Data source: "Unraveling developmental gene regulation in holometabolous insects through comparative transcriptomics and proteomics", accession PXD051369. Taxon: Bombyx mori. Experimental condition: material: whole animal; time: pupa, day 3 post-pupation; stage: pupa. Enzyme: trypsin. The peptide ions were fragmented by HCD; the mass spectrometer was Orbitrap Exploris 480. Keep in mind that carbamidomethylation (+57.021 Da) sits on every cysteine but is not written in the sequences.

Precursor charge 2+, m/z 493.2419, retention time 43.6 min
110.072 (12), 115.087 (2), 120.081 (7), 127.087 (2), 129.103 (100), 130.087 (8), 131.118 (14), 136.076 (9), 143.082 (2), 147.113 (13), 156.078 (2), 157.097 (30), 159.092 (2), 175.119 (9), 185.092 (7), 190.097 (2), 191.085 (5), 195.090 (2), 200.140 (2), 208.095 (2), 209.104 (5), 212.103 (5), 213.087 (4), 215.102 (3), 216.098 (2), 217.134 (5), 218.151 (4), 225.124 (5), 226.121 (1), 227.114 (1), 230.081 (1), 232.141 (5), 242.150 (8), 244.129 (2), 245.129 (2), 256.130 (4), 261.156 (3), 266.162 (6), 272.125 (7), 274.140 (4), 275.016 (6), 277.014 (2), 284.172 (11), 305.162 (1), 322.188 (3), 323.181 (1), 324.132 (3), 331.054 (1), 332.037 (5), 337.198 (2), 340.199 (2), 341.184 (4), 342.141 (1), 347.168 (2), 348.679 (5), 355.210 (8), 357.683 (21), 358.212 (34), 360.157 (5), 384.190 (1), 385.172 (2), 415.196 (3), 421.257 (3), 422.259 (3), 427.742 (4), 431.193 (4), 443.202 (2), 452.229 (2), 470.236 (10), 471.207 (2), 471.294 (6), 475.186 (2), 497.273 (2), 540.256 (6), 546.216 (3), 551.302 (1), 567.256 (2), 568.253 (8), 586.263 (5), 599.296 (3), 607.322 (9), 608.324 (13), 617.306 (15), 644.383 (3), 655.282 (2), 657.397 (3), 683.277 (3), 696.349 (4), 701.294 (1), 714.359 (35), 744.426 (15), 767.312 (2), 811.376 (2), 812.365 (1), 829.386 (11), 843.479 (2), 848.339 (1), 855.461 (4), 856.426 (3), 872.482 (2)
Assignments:
ion	m/z
immonium H	110.072
immonium F	120.081
a2	129.103
y1-NH3	130.087
y1	147.113
b2	157.097
int(DP-CO)	185.092
int(AH)	209.104
int(DP)	213.087
int(VD)	215.102
int(PF-CO)	217.134
a3	244.129
int(PF)	245.129
y2-H2O	266.162
b3	272.125
y2	284.172
int(DAH)	324.132
y3-H2O	337.198
y6-H2O²⁺	348.679
y3	355.210
y6²⁺	357.683
int(DPF)	360.157
y7²⁺	415.196
int(PFDA)	431.193
y4-H2O	452.229
y4	470.236
int(DPFD)	475.186
int(PFDAH)	568.253
y5-H2O	599.296
y5	617.306
y6-H2O	696.349
y6	714.359
y7-H2O	811.376
y7-NH3	812.365
y7	829.386
Assignment: GVDPFDAHK - 0.99
Mods: none | Elemental formula: C44H64N12O14 | Error: +2.8 ppm | Matched intensity: 58% | Backbone bonds with an ion: 7 of 8 | Taxon: Bombyx mori | Neutral mass: 984.469 Da | Residues whose order the peaks leave open: G1-V2
Apparently also in the isolation window: IQSSVLPNK/2 at m/z 493.29, with b2 242.150, y2 261.156, y3 358.212, y4 471.294, y6 657.397, y7 744.426, y8 872.482